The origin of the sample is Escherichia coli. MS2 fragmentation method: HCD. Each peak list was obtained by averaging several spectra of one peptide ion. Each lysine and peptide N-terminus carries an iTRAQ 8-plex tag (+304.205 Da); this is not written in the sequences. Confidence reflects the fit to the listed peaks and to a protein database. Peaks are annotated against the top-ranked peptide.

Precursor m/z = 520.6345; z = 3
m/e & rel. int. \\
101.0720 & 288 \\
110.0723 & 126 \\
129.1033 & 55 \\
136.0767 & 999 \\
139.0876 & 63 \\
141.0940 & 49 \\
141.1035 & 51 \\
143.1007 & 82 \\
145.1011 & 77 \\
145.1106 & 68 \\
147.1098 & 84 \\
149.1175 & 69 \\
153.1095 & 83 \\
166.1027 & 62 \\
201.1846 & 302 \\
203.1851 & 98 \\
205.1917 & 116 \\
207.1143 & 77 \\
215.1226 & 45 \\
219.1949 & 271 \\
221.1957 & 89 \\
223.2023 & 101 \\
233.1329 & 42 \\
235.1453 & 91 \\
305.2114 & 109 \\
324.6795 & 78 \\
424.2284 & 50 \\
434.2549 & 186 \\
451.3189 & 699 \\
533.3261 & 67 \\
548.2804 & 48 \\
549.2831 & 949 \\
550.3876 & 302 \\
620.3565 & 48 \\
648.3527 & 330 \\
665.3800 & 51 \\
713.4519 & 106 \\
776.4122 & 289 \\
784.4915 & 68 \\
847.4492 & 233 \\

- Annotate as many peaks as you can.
  immonium Y 136.0767, b2 549.2831, y1 451.3189, b3 648.3527, y2 550.3876, b4 776.4122, immonium Q 101.0720, b5 847.4492, b1 434.2549, intact tag 305.2114, y3 713.4519, y4 784.4915, a3 620.3565

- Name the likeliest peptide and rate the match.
  - EDVQAYVK (99%)

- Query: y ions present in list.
  y1, y2, y3 and y4.

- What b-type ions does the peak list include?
  b1, b2, b3, b4 and b5.

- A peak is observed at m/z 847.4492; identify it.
  mz=847.4492; ion=b5; description=the first 5 residues (EDVQA), charge 1+

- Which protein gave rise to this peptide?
  Dihydrolipoyllysine-residue acetyltransferase component of pyruvate dehydrogenase complex (aceF, P06959), residues 359 to 366.